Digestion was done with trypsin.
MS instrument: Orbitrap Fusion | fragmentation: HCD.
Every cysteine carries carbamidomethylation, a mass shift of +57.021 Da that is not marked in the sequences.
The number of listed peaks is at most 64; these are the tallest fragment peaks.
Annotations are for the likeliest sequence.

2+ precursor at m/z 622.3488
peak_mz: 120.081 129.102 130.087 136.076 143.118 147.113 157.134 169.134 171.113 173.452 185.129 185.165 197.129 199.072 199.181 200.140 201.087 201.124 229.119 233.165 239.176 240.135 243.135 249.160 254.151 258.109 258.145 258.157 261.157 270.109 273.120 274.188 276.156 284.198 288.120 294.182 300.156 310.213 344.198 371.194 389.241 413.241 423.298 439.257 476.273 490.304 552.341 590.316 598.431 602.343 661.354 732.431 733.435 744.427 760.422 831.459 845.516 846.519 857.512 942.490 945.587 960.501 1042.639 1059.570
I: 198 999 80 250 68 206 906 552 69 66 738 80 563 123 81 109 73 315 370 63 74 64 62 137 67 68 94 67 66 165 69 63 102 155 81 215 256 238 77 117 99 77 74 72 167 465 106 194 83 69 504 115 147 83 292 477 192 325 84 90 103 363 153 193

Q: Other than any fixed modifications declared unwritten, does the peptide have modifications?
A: No modifications to list.

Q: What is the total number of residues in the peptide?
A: It has 12 residues.

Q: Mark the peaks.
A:
ion	m/z
y1+ +K	147.113
y2+ +E	276.156
y3+ +L	389.241
y4+ +S	476.273
y5+ +N	590.316
y6+ +A	661.354
y7+ +V	760.422
y8+ +A	831.459
y9+ +E	960.501
y10+ +V	1059.570
b2+ +AI	185.129
b3+ +V	284.198
b4+ +E	413.241
y1-H2O+	129.102
y1-NH3+	130.087
y2-H2O+	258.145
y9-H2O+	942.490
a2+	157.134
internal ANS	273.120
internal VEA	300.156
internal EAVA	371.194

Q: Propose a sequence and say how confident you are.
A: AIVEAVANSLEK
Confidence in the match: 99%

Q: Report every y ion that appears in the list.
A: y1, y2, y3, y4, y5, y6, y7, y8, y9 and y10.

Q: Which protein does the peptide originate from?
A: FMN-binding domain protein (HMPREF0397_1354, D5RDR9), residues 103 to 114.